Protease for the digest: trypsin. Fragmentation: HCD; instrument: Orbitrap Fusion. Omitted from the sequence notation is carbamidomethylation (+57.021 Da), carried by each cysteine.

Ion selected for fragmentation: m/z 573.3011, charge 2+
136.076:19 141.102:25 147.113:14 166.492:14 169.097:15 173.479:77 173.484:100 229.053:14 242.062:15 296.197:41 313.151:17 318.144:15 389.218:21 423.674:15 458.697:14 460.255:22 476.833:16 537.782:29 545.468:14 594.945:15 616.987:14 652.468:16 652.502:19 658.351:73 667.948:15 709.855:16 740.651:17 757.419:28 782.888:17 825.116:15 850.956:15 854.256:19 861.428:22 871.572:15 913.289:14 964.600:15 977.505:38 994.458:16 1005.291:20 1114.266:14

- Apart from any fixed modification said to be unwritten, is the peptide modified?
  Negative.

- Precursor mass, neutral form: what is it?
  It comes to 1144.588 Da, via (m/z − 1.00728) × 2.

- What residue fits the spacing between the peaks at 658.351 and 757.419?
  It works out to 99.068, which fits valine (V) (residue mass 99.068).

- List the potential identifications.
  {"APGYVPNTAQK": "99%"}

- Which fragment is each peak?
  - 136.076: imm Y
- 141.102: a2
- 147.113: y1
- 169.097: b2
- 313.151: PNT internal
- 318.144: PGY internal
- 537.782: y10++
- 658.351: y6
- 757.419: y7
- 977.505: y9